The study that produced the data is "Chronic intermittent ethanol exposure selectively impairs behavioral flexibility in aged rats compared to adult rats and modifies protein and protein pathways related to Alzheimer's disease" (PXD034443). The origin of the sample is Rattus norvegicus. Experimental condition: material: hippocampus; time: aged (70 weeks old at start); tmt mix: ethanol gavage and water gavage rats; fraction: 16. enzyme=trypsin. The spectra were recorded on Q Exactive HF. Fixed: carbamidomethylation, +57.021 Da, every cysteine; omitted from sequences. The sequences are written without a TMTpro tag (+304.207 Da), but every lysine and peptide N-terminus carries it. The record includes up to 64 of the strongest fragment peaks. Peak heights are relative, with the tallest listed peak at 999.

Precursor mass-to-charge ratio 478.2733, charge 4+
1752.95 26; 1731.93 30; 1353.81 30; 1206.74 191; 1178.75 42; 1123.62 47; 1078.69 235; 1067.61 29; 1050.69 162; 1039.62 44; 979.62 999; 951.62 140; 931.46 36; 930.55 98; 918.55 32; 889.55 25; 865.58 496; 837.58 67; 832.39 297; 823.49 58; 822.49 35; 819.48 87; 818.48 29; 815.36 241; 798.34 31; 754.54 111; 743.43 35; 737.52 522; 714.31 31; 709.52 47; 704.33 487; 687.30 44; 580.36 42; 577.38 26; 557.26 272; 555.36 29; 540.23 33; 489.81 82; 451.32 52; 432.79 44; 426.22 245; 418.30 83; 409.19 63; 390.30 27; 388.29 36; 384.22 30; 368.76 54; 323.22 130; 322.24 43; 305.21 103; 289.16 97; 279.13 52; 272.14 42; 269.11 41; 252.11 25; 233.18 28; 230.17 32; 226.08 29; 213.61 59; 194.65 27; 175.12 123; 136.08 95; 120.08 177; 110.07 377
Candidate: KQNVQFMHNR
Certainty: 99%
PTMs: only the fixed ones
Formula: C71[13C]14H138N22[15N]4O21S
Calculated monoisotopic mass: 1909.0602 Da
Precursor error: +2.1 ppm
Share of listed intensity explained: 77%
Cleavages seen: 9 of 9
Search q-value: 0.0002
Protein match: ubiquitinyl hydrolase 1 (Usp9x, A0A0G2K2C7)
Protein's organism: Rattus norvegicus
Precursor neutral mass: 1909.064 Da
Peak identities:
175.12  y1
289.16  y2
426.22  y3
213.61  y3^2
557.26  y4
704.33  y5
832.39  y6
931.46  y7
737.52  b1
865.58  b2
979.62  b3
1078.69  b4
1206.74  b5
1353.81  b6
272.14  y2-17
409.19  y3-17
540.23  y4-17
687.30  y5-17
815.36  y6-17
709.52  a1
837.58  a2
951.62  a3
1050.69  a4
1178.75  a5
252.11  internal HN
269.11  internal MH
110.07  H immonium
120.08  F immonium
305.21  tag ion